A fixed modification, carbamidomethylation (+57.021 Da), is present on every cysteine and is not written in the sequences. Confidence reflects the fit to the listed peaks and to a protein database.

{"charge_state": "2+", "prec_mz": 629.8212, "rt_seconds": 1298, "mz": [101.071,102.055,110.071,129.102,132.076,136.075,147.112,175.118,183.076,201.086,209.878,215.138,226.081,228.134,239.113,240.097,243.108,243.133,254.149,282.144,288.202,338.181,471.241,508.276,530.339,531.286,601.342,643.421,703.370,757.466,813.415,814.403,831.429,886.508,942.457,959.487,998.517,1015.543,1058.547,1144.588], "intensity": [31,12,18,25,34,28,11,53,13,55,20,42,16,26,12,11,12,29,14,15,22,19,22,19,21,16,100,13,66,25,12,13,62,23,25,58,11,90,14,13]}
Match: EAVQQTANELR
How sure: near certain
Molecular formula: C51H87N17O20 | Theoretical neutral mass: 1257.6313 Da | Share of listed intensity explained: 52% | Protein: Rootletin-like isoform X1 (LOC116290534, A0A6P8HCS5) | Precursor neutral mass: 1257.628 Da | Residues whose order the peaks leave open: E1-A2, T6-A7, N8-E9
Labelled peaks: 175.118 [y(1)]; 288.202 [y(2)]; 531.286 [y(4)]; 703.370 [y(6)]; 831.429 [y(7)]; 959.487 [y(8)]; 1058.547 [y(9)]; 201.086 [b(2)]; 813.415 [y(7)-H2O]; 814.403 [y(7)-NH3]; 942.457 [y(8)-NH3]; 471.241 [y(8)-H2O++]; 183.076 [b(2)-H2O]; 282.144 [b(3)-H2O]; 102.055 [a(1)]; 215.138 [internal EL-CO]; 228.134 [internal VQ]; 243.133 [internal EL]; 101.071 [Q immonium]

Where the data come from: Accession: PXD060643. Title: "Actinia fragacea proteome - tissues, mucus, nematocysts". The sample originates from Actinia fragacea. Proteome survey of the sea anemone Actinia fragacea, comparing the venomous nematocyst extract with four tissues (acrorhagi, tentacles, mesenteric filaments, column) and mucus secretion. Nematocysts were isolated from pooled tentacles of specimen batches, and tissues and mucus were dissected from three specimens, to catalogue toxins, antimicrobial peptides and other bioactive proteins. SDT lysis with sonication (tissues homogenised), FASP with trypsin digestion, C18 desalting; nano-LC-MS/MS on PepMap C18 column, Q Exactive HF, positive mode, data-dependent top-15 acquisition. Recorded for this sample: extract: SDT buffer protein extract, trypsin digest. Protease used: trypsin. Fragmentation: HCD; instrument: Q Exactive HF.